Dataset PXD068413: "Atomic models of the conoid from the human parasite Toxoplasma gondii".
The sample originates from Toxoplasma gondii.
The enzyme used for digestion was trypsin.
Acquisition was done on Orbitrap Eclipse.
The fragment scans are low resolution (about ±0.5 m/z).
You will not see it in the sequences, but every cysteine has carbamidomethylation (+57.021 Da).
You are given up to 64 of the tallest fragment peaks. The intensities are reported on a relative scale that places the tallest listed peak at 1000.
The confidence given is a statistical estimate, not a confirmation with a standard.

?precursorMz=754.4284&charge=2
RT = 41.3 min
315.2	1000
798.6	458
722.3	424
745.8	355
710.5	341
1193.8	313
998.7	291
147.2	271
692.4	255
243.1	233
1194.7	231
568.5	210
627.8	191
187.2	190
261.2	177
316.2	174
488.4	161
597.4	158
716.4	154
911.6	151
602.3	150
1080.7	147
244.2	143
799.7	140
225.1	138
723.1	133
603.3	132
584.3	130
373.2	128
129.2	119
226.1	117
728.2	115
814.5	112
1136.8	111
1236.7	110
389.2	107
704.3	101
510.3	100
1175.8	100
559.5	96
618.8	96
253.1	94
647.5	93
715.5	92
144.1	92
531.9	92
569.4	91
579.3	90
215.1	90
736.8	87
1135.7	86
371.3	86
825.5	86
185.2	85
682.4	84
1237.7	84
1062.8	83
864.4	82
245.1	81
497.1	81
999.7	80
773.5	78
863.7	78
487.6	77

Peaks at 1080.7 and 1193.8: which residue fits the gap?
Spacing 113.1 -> leucine or isoleucine (L/I), residue mass 113.1.

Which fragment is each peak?
* 315.2 = y3+
* 798.6 = y8+
* 745.8 = prec-H2O++
* 710.5 = b7+
* 1193.8 = b12+
* 998.7 = y10+
* 147.2 = y1+
* 692.4 = b7-H2O+
* 1194.7 = b12+ 13C
* 568.5 = y11++
* 187.2 = a2+
* 597.4 = b6+
* 911.6 = y9+
* 1080.7 = b11+
* 799.7 = y8+ 13C
* 373.2 = b4+
* 129.2 = y1-H2O+
* 1236.7 = y12+
* 510.3 = b5+
* 1175.8 = b12-H2O+
* 647.5 = y13++
* 579.3 = b6-H2O+
* 215.1 = b2+
* 1135.7 = y11+
* 1237.7 = y12+ 13C
* 999.7 = y10+ 13C

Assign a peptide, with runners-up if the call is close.
TLGTHSLPTTALPAK, probability 99%